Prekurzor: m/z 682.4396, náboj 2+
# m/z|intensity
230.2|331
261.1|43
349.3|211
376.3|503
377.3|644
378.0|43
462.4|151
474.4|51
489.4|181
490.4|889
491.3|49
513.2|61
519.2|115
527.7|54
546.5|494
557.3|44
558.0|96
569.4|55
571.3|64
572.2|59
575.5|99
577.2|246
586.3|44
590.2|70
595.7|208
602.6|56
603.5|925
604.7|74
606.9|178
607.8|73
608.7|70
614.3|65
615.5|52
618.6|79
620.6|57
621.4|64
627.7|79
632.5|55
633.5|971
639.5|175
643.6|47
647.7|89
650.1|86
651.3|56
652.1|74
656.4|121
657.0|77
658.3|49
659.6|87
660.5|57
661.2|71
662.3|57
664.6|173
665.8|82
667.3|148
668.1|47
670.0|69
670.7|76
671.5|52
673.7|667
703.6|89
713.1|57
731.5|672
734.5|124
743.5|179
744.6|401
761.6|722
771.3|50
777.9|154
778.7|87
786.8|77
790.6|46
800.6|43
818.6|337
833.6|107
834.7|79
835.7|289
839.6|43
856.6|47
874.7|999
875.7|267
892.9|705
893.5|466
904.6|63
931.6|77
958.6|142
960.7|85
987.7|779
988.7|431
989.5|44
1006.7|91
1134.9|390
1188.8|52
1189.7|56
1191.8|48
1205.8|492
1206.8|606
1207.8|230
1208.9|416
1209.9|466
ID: (+229.16)-FLLQSGLK(+229.16), probability 0.99
Mods: a TMT 6/10/11-plex tag on the N-terminus and a TMT 6/10/11-plex tag on K8
Calculated monoisotopic mass: 1362.8641 Da
Share of listed intensity explained: 49%
Cleavages seen: 7 of 7
From protein: Ankyrin repeat domain-containing protein 16 (ANKRD16, Q6P6B7)
Species: Homo sapiens
Peak assignments: 349.3 is a1; 376.3 is y1; 377.3 is b1; 462.4 is a2; 489.4 is y2; 490.4 is b2; 491.3 is b2 iso1; 546.5 is y3; 575.5 is a3; 603.5 is b3; 604.7 is b3 iso1; 633.5 is y4; 673.7 is precursor-H2O^2; 731.5 is b4; 743.5 is y5-H2O; 761.6 is y5; 790.6 is a5; 800.6 is b5-H2O; 818.6 is b5; 856.6 is y6-H2O; 874.7 is y6; 875.7 is b6; 960.7 is a7; 987.7 is y7

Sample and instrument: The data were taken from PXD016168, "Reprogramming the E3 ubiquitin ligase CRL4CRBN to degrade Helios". Species of origin: Homo sapiens. The sample: run type: fraction series; strain: Jurkat; material: cells; health: T-cell acute lymphoblastic leukemia cell line; time: 4 hours; tmt channels: vehicle (DMSO) x3, ALV1 1 µM, ALV2 1 µM; fraction: 18. Digested with trypsin. Acquisition details: instrument Orbitrap Fusion Lumos, fragmentation CID. The fragment scans are low resolution (about ±0.5 m/z).